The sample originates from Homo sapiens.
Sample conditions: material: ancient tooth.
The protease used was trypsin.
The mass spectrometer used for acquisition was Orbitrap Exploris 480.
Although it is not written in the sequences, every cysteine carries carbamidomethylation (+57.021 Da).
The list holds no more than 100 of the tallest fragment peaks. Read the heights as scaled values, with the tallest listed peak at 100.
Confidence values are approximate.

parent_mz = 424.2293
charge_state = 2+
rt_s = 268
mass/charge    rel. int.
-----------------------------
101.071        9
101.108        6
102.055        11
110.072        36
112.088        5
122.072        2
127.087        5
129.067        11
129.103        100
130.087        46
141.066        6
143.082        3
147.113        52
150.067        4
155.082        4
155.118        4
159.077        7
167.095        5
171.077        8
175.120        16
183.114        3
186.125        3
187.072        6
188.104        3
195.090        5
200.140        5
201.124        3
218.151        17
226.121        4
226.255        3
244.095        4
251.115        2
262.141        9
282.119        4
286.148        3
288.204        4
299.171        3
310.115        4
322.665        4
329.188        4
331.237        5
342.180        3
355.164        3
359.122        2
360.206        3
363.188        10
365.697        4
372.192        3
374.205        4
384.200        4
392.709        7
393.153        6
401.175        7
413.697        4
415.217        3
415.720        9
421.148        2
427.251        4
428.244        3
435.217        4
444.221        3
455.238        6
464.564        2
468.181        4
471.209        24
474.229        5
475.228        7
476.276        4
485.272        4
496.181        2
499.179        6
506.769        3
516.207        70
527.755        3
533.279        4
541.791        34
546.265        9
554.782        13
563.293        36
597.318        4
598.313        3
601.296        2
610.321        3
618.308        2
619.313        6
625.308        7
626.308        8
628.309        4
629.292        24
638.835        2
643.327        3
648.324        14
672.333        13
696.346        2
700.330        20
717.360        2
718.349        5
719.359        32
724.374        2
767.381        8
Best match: KAGDITN(+0.98)K, confident, 99%
Elemental formula: C35H62N10O14
Monoisotopic mass: 846.4447 Da
Intensity explained: 33%
Backbone bonds with an ion: 6 of 7
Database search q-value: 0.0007
Source protein: Integrin-binding sialoprotein (IBSP, P21815)
Residues: 135-142
Protein's organism: Homo sapiens
Precursor neutral mass: 846.444 Da
Stretches of unproven order: G3-D4
Fragment assignments: y1-H2O = 129.103, y1 = 147.113, y1-NH3 = 130.087, y7 = 719.359, y6 = 648.324, y3 = 363.188, y2 = 262.141, parent-NH3^2 = 415.720, a1 = 101.108, b2 = 200.140, b5 = 485.272, int AGD = 244.095, y4 = 476.276, b4-NH3 = 355.164, b2-NH3 = 183.114, b4 = 372.192